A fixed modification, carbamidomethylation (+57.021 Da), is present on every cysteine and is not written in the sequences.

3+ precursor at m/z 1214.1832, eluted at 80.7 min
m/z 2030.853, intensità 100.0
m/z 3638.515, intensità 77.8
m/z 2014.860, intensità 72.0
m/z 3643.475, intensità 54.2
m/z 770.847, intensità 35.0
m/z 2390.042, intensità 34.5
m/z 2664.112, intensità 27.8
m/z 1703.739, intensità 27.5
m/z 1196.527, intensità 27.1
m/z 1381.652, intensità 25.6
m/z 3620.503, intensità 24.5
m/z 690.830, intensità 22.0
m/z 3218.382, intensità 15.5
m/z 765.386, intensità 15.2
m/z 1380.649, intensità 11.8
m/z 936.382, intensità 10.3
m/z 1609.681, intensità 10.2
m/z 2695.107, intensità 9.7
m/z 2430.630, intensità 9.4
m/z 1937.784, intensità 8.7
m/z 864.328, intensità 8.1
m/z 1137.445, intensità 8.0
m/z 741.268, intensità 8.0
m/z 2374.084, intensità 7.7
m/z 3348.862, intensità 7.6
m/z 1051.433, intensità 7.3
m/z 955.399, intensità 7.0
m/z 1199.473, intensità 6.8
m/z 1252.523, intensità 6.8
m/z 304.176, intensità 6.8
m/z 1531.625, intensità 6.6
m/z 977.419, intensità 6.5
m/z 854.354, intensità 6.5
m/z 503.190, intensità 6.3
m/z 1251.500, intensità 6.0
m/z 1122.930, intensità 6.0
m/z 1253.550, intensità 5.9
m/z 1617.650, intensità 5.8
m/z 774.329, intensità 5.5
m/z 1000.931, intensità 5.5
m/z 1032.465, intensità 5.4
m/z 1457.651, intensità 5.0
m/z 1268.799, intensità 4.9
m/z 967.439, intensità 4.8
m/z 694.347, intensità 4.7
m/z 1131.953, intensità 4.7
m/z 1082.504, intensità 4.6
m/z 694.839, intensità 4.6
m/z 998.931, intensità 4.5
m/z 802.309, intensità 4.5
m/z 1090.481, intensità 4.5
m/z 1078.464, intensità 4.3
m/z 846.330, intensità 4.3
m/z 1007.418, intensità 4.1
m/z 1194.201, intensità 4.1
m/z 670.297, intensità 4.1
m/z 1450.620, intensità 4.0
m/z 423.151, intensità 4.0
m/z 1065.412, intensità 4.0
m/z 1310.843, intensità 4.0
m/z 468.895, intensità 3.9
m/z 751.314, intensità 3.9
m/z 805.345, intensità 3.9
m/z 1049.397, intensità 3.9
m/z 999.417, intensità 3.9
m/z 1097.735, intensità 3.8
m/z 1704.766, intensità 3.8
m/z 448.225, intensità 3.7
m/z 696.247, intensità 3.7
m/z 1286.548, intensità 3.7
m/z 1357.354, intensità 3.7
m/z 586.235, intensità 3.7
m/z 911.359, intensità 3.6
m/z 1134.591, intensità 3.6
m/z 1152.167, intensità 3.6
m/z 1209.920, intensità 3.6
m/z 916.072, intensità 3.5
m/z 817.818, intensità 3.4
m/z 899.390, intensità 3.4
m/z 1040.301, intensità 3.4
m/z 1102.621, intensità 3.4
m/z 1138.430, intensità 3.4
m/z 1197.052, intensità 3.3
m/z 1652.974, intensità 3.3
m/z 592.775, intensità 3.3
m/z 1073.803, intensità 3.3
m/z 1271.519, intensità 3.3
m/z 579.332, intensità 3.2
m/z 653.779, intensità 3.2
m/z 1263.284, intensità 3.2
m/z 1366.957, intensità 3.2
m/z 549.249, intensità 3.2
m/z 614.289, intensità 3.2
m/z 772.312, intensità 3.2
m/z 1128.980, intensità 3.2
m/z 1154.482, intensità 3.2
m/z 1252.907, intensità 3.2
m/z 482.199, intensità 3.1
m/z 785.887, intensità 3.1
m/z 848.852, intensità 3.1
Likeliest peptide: GDYSPTQDICNPNDGFGVYCPTTCGVADYLQR
ID confidence: 90%
Formula: C154H226N42O55S3; Calculated monoisotopic mass: 3639.5341 Da; Error: -1.7 ppm; Explained intensity: 27%; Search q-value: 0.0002; Residues whose order the peaks leave open: G1-S4, P5-D8, P12-D14, G15-V18, P21-V26, D28-R32
Annotation: 694.347 (y5), 765.386 (y6 +A), 1380.649 (y12), 690.830 (y12^2), 770.847 (y13^2 +C), 1703.739 (y14 +Y), 1032.465 (y18^2), 2390.042 (y21 +PND), 2664.112 (y23 +CN), 3218.382 (y28), 1609.681 (y28^2), 423.151 (b4), 864.328 (b8), 977.419 (b9 +I), 1137.445 (b10 +C), 1251.500 (b11 +N), 1937.784 (b18), 846.330 (b8-H2O), 503.190 (DICN internal)

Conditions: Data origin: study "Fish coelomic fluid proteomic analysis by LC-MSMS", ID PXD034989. Digest: trypsin. Instrument of acquisition: timsTOF Pro.